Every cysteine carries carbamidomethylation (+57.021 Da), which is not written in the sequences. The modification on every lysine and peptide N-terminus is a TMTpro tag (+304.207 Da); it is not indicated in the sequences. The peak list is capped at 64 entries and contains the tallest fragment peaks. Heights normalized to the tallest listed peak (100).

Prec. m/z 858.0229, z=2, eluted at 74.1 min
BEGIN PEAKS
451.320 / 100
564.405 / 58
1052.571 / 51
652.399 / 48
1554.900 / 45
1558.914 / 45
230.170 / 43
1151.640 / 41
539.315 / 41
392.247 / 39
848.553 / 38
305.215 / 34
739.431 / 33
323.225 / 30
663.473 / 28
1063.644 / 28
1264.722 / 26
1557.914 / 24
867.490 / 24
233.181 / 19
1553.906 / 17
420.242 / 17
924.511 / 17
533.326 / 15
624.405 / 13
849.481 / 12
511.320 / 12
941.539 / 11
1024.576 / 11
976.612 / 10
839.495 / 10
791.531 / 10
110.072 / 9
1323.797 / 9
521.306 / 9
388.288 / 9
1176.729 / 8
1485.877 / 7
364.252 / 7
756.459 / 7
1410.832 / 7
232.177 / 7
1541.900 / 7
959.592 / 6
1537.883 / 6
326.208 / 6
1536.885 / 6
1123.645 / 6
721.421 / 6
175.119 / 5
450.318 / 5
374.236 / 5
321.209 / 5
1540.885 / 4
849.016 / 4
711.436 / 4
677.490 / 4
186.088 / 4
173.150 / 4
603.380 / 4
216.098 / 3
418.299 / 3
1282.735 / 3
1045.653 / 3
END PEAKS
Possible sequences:
1. SFLSQGQVLK 99%
Elemental formula: C66[13C]14H133N15[15N]4O21; Monoisotopic mass: 1714.0275 Da; Precursor error: +2.2 ppm; Explained intensity: 66%; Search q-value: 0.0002; From protein: ATP synthase peripheral stalk subunit OSCP, mitochondrial (ATP5PO, P48047); Species: Homo sapiens; Precursor neutral mass: 1714.031 Da
Fragment ions:
186.088  internal-QG
216.098  internal-SQ
305.215  tag ion
364.252  a1+
392.247  b1+
451.320  y1+
511.320  a2+
521.306  b2-H2O+
539.315  b2+
564.405  y2+
624.405  a3+
652.399  b3+
663.473  y3+
711.436  a4+
721.421  b4-H2O+
739.431  b4+
791.531  y4+
839.495  a5+
848.553  y5+
849.016  prec-H2O++
849.481  b5-H2O+
867.490  b5+
924.511  b6+
959.592  y6-NH3+
976.612  y6+
1024.576  a7+
1052.571  b7+
1063.644  y7+
1123.645  a8+
1151.640  b8+
1176.729  y8+
1264.722  b9+
1323.797  y9+

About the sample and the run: Protein digestion was performed with trypsin. Tandem mass spectra were obtained by HCD.